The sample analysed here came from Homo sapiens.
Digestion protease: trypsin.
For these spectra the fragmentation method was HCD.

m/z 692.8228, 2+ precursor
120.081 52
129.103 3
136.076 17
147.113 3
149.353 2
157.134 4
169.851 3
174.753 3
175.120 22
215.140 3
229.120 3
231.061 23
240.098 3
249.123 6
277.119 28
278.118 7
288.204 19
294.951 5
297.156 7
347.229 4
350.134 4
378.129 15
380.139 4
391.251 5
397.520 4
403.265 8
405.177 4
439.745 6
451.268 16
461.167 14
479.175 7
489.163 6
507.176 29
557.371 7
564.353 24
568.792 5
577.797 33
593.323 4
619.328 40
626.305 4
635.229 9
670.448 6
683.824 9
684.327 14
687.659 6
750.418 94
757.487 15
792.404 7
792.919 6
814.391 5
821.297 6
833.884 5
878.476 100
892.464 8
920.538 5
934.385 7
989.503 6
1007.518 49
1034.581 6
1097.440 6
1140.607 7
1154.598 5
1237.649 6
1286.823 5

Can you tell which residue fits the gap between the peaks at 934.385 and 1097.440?
The residue mass of tyrosine (Y) is 163.063, which matches the gap of 163.055.

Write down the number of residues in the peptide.
11 residues in total.

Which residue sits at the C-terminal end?
Arginine [R].

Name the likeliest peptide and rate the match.
N(+0.98)DFEQGELYLR
Confidence in the match: 99%
Competing matches: none in contention

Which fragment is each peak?
120.081 imm(F), 136.076 imm(Y), 175.120 y_1, 231.061 b_2, 249.123 internal FE-28, 277.119 internal FE, 288.204 y_2, 350.134 a_3, 378.129 b_3, 405.177 internal FEQ, 439.745 y_7^2, 451.268 y_3, 479.175 a_4, 489.163 b_4-18, 507.176 b_4, 564.353 y_4, 568.792 y_9-18^2, 577.797 y_9^2, 626.305 y_10-18^2, 635.229 b_5, 683.824 p-18^2, 684.327 p-18^2 13C, 750.418 y_6, 821.297 b_7, 878.476 y_7, 934.385 b_8, 989.503 y_8-18, 1007.518 y_8, 1097.440 b_9, 1154.598 y_9

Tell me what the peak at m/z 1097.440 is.
What appears at m/z 1097.440 is b_9, namely the first 9 residues (NDFEQGELY), charge 1+.